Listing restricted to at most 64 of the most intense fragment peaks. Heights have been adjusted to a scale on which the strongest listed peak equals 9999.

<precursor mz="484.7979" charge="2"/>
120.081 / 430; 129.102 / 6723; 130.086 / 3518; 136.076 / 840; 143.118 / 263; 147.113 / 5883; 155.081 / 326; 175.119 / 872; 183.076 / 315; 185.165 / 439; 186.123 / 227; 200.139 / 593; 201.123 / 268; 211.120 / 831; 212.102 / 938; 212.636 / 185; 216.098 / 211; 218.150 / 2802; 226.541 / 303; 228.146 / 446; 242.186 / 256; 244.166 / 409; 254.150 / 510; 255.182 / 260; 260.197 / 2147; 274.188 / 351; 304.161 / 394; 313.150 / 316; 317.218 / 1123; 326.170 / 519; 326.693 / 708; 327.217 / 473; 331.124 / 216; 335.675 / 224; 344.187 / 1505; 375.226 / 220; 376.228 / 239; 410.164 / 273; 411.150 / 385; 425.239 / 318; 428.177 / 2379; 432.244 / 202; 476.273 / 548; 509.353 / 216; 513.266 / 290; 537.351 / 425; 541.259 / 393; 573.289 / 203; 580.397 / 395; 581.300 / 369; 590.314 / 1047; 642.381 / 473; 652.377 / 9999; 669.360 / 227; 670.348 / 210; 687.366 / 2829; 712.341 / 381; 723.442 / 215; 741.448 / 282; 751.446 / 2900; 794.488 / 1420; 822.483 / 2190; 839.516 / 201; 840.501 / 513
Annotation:
- y1-H2O+, 129.102
- y1-NH3+, 130.086
- y1+, 147.113
- y2-H2O+, 200.139
- y2-NH3+, 201.123
- b2-NH3+, 211.120
- b4++, 212.636
- y2+, 218.150
- b2+, 228.146
- y3+, 317.218
- PLD internal, 326.170
- b6++, 326.693
- b3+, 327.217
- b7++, 376.228
- VPLD internal, 425.239
- y4+, 432.244
- a5+, 509.353
- b5+, 537.351
- y6+, 642.381
- b6+, 652.377
- y7-H2O+, 723.442
- y7+, 741.448
- b7+, 751.446
- a8+, 794.488
- b8+, 822.483
Best hit: ARVPLDVAK (0.99)
Theoretical neutral mass: 967.5815 Da; Bonds covered: 7 of 8; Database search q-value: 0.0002; Protein's organism: Fervidobacterium pennivorans; Precursor neutral mass: 967.581 Da

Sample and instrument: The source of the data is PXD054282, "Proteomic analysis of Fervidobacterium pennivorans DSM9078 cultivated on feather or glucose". Source organism: Fervidobacterium pennivorans DSM 9078. The sample: strain: DSM 9078; genome: CP003260. Digestion protease: trypsin. Instrument used: Orbitrap Exploris 480.